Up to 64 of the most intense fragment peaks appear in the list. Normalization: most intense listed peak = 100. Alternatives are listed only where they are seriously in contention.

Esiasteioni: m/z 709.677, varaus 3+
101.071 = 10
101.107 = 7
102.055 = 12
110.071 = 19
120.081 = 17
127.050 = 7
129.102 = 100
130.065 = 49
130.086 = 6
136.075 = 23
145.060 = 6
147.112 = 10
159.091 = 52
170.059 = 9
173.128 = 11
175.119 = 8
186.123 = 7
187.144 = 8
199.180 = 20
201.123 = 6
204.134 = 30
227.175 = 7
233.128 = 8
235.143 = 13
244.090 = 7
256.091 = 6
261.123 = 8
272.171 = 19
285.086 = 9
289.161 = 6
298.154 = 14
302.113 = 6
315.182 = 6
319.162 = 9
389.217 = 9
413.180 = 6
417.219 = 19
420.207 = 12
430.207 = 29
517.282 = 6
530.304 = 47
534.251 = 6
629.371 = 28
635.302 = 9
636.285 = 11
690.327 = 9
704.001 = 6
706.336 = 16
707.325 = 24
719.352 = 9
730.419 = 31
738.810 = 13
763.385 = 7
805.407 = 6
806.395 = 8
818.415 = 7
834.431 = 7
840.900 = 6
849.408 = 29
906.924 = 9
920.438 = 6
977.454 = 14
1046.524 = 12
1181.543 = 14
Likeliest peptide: KWDPYKQGFGN(+0.98)VATNTDGK (prob. 95%)
Modified residues: deamidation on N11 | Chemical formula: C95H139N25O31 | Backbone bonds with an ion: 15 of 18 | Source protein: Fibrinogen beta chain (FGB, P02675) | Protein positions: 295-313
Labelled peaks: 101.07 [Imm-Q], 101.11 [a1+], 120.08 [Imm-F], 129.10 [y1-H2O+], 130.09 [y1-NH3+], 136.08 [Imm-Y], 147.11 [y1+], 159.09 [Imm-W], 186.12 [y2-H2O+], 204.13 [y2+], 298.15 [b2-NH3+], 315.18 [b2+], 319.16 [y3+], 389.22 [internal PYK], 413.18 [b3-NH3+], 420.21 [y4+], 430.21 [b3+], 534.25 [y5+], 635.30 [y6+], 690.33 [b5+], 704.00 [precursor-NH3+++], 706.34 [y7+], 719.35 [y14++], 805.41 [y8+], 818.42 [b6+], 840.90 [y16-NH3++], 849.41 [y16++], 906.92 [y17++], 920.44 [y9+], 977.45 [y10+], 1181.54 [y12+]

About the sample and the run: Origin (species): Homo sapiens. Recorded for this sample: material: ejaculated spermatozoa. Digestion protease: trypsin. Fragmented using HCD.